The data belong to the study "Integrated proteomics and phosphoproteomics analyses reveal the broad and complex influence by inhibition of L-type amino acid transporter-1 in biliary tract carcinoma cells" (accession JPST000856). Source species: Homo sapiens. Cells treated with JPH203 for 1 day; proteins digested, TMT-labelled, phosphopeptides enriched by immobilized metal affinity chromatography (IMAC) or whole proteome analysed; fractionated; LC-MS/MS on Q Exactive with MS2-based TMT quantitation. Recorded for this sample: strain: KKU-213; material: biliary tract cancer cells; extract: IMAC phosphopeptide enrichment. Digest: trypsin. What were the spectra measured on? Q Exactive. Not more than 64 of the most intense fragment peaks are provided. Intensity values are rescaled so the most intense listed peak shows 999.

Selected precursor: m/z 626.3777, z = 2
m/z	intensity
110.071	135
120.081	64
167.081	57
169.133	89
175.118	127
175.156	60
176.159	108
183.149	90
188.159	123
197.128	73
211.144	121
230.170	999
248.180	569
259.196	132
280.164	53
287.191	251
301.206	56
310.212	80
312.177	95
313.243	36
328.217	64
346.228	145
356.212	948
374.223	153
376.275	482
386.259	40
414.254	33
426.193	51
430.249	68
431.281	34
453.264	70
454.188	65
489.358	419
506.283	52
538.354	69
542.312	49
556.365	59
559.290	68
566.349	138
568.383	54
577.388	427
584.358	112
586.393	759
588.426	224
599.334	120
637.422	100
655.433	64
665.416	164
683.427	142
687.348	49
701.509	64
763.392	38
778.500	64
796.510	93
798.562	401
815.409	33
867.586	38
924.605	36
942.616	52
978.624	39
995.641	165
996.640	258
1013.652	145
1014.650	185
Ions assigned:
230.17 → intact tag
259.20 → a1+
287.19 → b1+
310.21 → int. PLV
356.21 → b2-H3PO4+
376.28 → y1+
426.19 → a2+
453.26 → b3-H3PO4+
454.19 → b2+
489.36 → y2+
566.35 → b4-H3PO4+
577.39 → precursor-H3PO4++
588.43 → y3+
665.42 → b5-H3PO4+
701.51 → y4+
763.39 → b5+
778.50 → b6-H3PO4+
798.56 → y5+
867.59 → y6-H3PO4+
Potential peptides:
#1 [+229.1629]-GS[+79.9663]PLVLK[+229.1629]: firm, 99%
PTMs: a TMT 6/10/11-plex tag on the N-terminus, phosphorylation on S2 and a TMT 6/10/11-plex tag on K7; Elemental formula: C49[13C]8H101N10[15N]2O16P; Calculated monoisotopic mass: 1250.7405 Da; Precursor error: +0.3 ppm; Matched intensity: 50%; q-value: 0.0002; Protein: Ankyrin repeat domain-containing protein 11 (ANKRD11, Q6UB99); Residues: 504-510; Protein's organism: Homo sapiens